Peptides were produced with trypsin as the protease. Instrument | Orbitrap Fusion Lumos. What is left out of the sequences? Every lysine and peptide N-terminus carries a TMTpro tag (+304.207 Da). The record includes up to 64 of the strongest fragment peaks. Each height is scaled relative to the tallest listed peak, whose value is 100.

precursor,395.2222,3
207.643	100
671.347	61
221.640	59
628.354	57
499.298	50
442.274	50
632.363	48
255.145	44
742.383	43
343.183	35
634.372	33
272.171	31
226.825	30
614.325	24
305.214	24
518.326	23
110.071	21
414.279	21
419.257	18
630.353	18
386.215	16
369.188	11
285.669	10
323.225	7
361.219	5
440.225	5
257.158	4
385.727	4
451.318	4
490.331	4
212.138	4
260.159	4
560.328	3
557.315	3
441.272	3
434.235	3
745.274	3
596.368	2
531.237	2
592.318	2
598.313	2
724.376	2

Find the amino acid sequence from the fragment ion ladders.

The neutral mass of the precursor (m/z 395.2222, 3+) is 1182.645 Da.

With water plus a proton (19.018) as the starting point, the y ladder from the C-terminus reads:
y2 272.171: +253.153 = maybe P + R; order not shown
y3 386.215: +114.044 = N
y4 499.298: +113.083 = L/I
y5 614.325: +115.027 = D
y6 671.347: +57.022 = G
y7 742.383: +71.036 = A
From the final y ion to the full peptide (MH+): 441.27 = H with the terminal +304.21

The steps fix HAGDLN[253.153], where a mass stands for residues that they leave open. L is written for L/I.

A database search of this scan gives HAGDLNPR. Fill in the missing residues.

Gap 253.153 -> PR (253.154)
The whole peptide comes to 1182.643 Da, against 1182.645 measured.

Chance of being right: 0.99
Labelled peaks: 272.17 y2; 386.22 y3; 499.30 y4; 614.33 y5; 671.35 y6; 742.38 y7; 442.27 b1; 221.64 b1^2; 257.16 b2^2; 285.67 b3^2; 343.18 b4^2; 255.15 y2-NH3; 369.19 y3-NH3; 724.38 y7-H2O; 414.28 a1; 110.07 H immonium; 305.21 intact tag